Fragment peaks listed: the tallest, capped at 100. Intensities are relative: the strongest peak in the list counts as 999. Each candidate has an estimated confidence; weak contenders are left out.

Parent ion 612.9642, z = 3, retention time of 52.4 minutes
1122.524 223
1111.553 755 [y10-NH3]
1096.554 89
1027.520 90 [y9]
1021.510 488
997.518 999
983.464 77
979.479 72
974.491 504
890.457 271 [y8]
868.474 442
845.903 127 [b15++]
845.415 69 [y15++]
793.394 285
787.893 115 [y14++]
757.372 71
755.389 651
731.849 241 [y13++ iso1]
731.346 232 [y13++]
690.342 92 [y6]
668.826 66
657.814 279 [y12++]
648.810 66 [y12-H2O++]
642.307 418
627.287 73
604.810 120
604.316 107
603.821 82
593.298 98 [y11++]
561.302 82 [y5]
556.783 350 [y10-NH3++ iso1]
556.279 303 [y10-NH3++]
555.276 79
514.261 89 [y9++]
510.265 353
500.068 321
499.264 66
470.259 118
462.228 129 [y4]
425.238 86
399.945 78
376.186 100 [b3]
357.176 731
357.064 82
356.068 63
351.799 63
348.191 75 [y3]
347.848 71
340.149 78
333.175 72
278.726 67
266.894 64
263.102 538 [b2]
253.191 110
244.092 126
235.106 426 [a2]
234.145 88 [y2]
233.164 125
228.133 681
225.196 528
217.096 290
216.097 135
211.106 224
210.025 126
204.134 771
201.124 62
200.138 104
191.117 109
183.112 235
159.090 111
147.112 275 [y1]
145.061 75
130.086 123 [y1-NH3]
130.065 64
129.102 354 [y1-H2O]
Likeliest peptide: FDLFEGTHSLEVNNSK (confidence 0.99)
Modifications: none
Calculated monoisotopic mass: 1835.8690 Da
Precursor mass error: +1.0 ppm
Backbone bonds with an ion: 13 of 15
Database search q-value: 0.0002

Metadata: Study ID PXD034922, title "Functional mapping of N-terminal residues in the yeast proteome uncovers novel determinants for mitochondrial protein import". Sample origin: Saccharomyces cerevisiae. IgG affinity purification of protein A-tagged NAT subunits with ribosomes; overnight trypsin digestion; nanoLC C18 50 cm column, 98 min gradient; Q Exactive Plus, positive mode, Top20 data-dependent HCD. Conditions of this sample: strain: BY4741; material: cells; genotype: MAK3-protein A tagged; treatment: bait Mak3p (NatC); extract: IgG affinity purification of translating ribosomes (sel-TRAP). Proteins were proteolysed with trypsin. The fragmentation method was HCD.